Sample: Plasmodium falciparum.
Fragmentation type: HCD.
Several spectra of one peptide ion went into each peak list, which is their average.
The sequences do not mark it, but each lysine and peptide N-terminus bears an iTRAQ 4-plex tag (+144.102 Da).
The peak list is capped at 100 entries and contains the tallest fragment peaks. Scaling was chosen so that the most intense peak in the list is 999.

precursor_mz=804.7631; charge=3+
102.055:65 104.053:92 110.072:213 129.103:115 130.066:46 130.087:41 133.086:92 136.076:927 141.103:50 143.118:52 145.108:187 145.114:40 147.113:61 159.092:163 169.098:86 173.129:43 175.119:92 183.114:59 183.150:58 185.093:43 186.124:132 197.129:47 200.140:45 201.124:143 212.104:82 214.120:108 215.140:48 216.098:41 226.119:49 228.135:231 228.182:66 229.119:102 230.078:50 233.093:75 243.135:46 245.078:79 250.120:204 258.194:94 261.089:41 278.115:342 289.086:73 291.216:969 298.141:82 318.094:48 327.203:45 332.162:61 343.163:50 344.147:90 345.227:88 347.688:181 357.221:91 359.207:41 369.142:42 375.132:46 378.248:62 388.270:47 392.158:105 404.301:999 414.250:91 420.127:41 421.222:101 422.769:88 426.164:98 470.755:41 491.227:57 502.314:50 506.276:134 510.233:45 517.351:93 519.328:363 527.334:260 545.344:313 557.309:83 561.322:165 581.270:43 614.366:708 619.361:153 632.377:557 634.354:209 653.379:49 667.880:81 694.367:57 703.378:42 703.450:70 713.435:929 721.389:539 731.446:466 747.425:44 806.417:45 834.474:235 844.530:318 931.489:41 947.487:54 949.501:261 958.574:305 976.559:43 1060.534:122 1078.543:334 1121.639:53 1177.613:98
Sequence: LSSLSVINYNVEDLSDDLK
Assignment confidence: 99%
Calculated monoisotopic mass: 2411.2675 Da; Bonds covered: 17 of 18; Stretches of unproven order: S3-L4
Annotation: {"102.055": "E immonium", "136.076": "Y immonium", "145.108": "tag ion", "173.129": "int. SL-CO", "183.114": "int. SL-H2O", "186.124": "int. NV-CO", "200.140": "int. IN-CO", "201.124": "int. SL", "214.120": "int. NV", "228.135": "int. IN", "229.119": "int. VE", "245.078": "int. ED", "250.120": "int. NY-CO", "258.194": "b1", "278.115": "int. NY", "291.216": "y1", "318.094": "int. SDD", "327.203": "int. VIN", "343.163": "int. NVE", "344.147": "int. VED", "345.227": "b2", "392.158": "int. NYN", "404.301": "y2", "414.250": "b3-H2O", "491.227": "int. NYNV", "517.351": "a4", "519.328": "y3", "527.334": "b4-H2O", "545.344": "b4", "614.366": "b5-H2O", "632.377": "b5", "634.354": "y4", "703.378": "y5-H2O", "703.450": "a6", "713.435": "b6-H2O", "721.389": "y5", "731.446": "b6", "834.474": "y6", "844.530": "b7", "931.489": "y7-H2O", "949.501": "y7", "958.574": "b8", "1060.534": "y8-H2O", "1078.543": "y8", "1121.639": "b9", "1177.613": "y9"}